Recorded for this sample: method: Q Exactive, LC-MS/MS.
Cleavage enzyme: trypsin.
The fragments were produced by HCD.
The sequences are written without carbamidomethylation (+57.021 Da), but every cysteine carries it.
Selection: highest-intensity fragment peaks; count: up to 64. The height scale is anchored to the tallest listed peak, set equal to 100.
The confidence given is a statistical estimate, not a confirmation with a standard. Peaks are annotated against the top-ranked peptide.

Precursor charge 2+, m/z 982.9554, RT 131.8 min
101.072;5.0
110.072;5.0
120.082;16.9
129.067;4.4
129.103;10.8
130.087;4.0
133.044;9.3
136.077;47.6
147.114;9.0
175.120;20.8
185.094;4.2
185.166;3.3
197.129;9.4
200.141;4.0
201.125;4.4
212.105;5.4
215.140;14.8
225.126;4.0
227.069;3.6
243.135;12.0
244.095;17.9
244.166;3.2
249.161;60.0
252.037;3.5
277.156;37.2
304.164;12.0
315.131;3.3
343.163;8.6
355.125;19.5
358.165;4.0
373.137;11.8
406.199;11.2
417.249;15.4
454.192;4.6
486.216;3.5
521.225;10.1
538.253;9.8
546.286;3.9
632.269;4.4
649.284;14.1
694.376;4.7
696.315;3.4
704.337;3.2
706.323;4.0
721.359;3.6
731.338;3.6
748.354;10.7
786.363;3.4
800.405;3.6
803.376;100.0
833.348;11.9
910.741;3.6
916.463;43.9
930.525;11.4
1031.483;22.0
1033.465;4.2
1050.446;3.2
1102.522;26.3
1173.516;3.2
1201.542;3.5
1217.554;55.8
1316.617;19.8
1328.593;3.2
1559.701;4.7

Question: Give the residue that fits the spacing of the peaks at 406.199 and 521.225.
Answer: Difference 115.026, in line with aspartate (D) (residue mass 115.027).

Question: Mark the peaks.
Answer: y6 (803.376) | a2 (249.161) | y10 (1217.554) | imm(Y) (136.077) | y7 (916.463) | b2 (277.156) | y9 (1102.522) | y8 (1031.483) | y1 (175.120) | y11 (1316.617) | int(EDQ-18) (355.125) | int(DQ) (244.095) | y3 (417.249) | int(LE-28) (215.140) | b5 (649.284) | y2 (304.164) | int(LE) (243.135) | int(EDQ) (373.137) | b3 (406.199) | b6 (748.354) | b4 (521.225) | imm(C(cam)) (133.044) | int(DQV) (343.163) | imm(Q) (101.072) | y13 (1559.701) | y5 (706.323) | int(LE-18) (225.126) | int(LED) (358.165) | y4 (546.286) | b6-17 (731.338)

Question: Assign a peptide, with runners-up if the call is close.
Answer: YLEDQVN[+0.9840]ADLPCEIER
How sure: 99%